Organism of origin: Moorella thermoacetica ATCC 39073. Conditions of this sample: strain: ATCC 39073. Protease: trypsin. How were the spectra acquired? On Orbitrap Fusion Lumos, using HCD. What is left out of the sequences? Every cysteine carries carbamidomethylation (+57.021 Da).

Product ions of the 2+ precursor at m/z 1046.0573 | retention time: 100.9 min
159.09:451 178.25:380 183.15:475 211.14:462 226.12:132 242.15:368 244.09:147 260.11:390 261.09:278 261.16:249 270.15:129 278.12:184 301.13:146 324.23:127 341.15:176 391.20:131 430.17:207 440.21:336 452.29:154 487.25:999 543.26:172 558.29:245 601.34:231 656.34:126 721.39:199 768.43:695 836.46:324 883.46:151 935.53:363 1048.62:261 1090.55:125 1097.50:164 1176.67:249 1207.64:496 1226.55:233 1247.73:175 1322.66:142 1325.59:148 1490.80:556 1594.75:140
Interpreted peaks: internal-GGE at 244.09; y2-H2O at 260.11; y2-NH3 at 261.09; b3-H2O at 270.15; y2 at 278.12; internal-PII at 324.23; internal-GGEP at 341.15; y3 at 391.20; internal-PIIQ at 452.29; y4-NH3 at 487.25; y5 at 601.34; b9 at 836.46; b10 at 935.53; b11 at 1048.62; b12 at 1176.67; b13 at 1247.73; b16 at 1490.80
Match: LSSIAAGVHVLQAGGEPIIQM, 90%
Mods: none | Elemental formula: C92H155N25O28S | Monoisotopic mass: 2090.1194 Da | Termini: one end was not made by the enzyme